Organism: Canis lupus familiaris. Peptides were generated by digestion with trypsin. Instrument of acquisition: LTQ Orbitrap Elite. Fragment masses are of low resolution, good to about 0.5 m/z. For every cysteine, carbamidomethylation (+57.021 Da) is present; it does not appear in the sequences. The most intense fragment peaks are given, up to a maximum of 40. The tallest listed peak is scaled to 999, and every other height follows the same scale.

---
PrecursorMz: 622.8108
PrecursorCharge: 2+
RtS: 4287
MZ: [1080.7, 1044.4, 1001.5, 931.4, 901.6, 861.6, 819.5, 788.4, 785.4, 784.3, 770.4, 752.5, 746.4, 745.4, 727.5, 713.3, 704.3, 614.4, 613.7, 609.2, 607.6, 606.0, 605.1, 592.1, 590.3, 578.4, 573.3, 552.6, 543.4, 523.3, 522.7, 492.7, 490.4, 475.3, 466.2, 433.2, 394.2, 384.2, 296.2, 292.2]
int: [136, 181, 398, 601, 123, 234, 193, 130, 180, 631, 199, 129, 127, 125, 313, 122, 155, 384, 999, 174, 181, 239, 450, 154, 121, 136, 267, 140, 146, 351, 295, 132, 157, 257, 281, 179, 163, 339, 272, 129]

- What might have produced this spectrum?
  VTIFGHDCAPK
Probability: 99%

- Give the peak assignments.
  296.2 [b3-H2O], 433.2 [a4], 475.3 [y4], 573.3 [y10²⁺ or y5-NH3], 590.3 [y5], 613.7 [parent-H2O²⁺], 727.5 [y6], 752.5 [b7-H2O], 770.4 [b7], 784.3 [y7], 785.4 [y7 iso1], 931.4 [y8], 1001.5 [b9], 1044.4 [y9]

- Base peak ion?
  The signal at m/z 613.7 corresponds to parent-H2O²⁺, namely the whole peptide after loss of water.